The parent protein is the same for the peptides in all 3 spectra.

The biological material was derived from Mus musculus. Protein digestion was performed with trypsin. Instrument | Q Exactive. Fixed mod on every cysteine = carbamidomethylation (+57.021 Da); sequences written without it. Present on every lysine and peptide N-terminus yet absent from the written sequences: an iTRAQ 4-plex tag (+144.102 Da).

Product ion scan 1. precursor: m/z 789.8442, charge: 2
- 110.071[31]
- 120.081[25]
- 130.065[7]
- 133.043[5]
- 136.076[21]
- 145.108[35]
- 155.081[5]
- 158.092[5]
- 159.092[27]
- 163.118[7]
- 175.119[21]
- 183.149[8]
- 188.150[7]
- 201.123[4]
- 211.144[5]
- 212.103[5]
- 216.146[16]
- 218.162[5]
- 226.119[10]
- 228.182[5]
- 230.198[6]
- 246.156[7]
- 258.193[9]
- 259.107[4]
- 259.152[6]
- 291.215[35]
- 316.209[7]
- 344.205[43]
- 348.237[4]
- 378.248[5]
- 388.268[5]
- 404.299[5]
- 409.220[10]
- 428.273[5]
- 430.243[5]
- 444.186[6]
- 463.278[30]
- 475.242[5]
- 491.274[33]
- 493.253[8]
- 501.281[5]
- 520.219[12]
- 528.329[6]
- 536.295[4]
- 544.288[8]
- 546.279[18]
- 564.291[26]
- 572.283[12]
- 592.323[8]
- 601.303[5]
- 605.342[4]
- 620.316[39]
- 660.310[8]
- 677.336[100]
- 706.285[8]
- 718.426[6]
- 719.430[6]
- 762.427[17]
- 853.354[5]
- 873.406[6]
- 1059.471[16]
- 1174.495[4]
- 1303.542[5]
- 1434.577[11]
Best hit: MEDGEFWMSFR
Est. probability: 0.99
Labelled peaks: y1 = 175.119, y3 = 409.220, y6 = 873.406, y8 = 1059.471, y9 = 1174.495, y10 = 1303.542, b3 = 520.219, b5 = 706.285, b6 = 853.354, y1-NH3 = 158.092, immonium F = 120.081, immonium W = 159.092, intact tag = 145.108

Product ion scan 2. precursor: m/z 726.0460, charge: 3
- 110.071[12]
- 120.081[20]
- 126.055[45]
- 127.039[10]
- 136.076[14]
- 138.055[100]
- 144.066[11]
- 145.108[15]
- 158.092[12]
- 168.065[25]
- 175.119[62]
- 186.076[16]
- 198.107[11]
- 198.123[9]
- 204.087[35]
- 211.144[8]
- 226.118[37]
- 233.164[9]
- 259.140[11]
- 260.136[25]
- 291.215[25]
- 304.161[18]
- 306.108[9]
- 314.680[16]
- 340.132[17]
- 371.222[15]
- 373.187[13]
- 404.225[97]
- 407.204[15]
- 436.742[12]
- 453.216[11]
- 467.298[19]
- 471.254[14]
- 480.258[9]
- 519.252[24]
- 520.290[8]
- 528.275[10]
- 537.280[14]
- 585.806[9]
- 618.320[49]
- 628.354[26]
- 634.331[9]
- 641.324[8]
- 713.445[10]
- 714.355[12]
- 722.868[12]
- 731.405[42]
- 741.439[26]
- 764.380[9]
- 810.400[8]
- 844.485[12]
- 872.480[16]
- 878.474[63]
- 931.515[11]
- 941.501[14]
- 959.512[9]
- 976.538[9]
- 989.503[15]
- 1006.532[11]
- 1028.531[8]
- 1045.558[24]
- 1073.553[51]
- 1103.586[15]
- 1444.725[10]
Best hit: RPTELMSNPQFIVDGATR
Est. probability: 0.99
Labelled peaks: y1 = 175.119, y4 = 404.225, y5 = 519.252, y6 = 618.320, y7 = 731.405, y8 = 878.474, y9 = 1006.532, y10 = 1103.586, b4 = 628.354, b4++ = 314.680, b5 = 741.439, b5++ = 371.222, b6 = 872.480, b6++ = 436.742, b7 = 959.512, b7++ = 480.258, b8 = 1073.553, b8++ = 537.280, b9++ = 585.806, y1-NH3 = 158.092, y2-NH3 = 259.140, y9-NH3 = 989.503, b7-H2O = 941.501, b7-H2O++ = 471.254, b8-H2O++ = 528.275, b10-NH3++ = 641.324, a5 = 713.445, a6 = 844.485, a7 = 931.515, a8 = 1045.558, internal PQ-CO = 198.123, internal PQ = 226.118, internal PQF = 373.187, immonium F = 120.081, intact tag = 145.108

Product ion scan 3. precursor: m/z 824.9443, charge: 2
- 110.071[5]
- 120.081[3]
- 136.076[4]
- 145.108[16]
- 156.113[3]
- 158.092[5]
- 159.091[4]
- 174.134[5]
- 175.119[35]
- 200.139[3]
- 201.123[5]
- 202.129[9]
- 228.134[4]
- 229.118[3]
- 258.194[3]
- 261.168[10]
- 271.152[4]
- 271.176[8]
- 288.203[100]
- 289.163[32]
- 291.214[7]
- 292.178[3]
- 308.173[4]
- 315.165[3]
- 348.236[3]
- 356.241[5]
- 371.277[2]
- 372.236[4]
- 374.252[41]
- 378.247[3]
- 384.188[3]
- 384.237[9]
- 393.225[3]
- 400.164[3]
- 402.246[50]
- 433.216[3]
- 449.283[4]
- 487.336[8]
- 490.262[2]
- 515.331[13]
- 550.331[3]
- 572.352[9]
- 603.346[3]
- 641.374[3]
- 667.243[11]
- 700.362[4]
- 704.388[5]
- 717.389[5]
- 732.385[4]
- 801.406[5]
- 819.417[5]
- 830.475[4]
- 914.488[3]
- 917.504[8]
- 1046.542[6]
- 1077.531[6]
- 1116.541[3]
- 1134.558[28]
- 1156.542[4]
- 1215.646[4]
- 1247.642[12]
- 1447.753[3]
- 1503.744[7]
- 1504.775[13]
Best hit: GSLLGCSINISDIR
Est. probability: 0.99
Labelled peaks: y1 = 175.119, y2 = 288.203, y4 = 490.262, y5 = 603.346, y6 = 717.389, y7 = 830.475, y8 = 917.504, y9 = 1077.531, y10 = 1134.558, y11 = 1247.642, y13 = 1447.753, b1 = 202.129, b2 = 289.163, b3 = 402.246, b4 = 515.331, b5 = 572.352, b6 = 732.385, b7 = 819.417, b9 = 1046.542, y1-NH3 = 158.092, y2-NH3 = 271.176, y6-NH3 = 700.362, y10-H2O = 1116.541, b2-H2O = 271.152, b3-H2O = 384.237, b7-H2O = 801.406, b8-H2O = 914.488, a1 = 174.134, a2 = 261.168, a3 = 374.252, a4 = 487.336, a6 = 704.388, internal IN-CO = 200.139, internal SL = 201.123, internal IN = 228.134, internal DI = 229.118, internal SIN = 315.165, intact tag = 145.108

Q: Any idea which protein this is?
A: Calpain-1 catalytic subunit (Capn1, O35350).

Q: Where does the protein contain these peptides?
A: RPTELMSNPQFIVDGATR (87-104), GSLLGCSINISDIR (245-258), MEDGEFWMSFR (329-339).

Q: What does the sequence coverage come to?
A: A total of 43 of 713 residues (6%).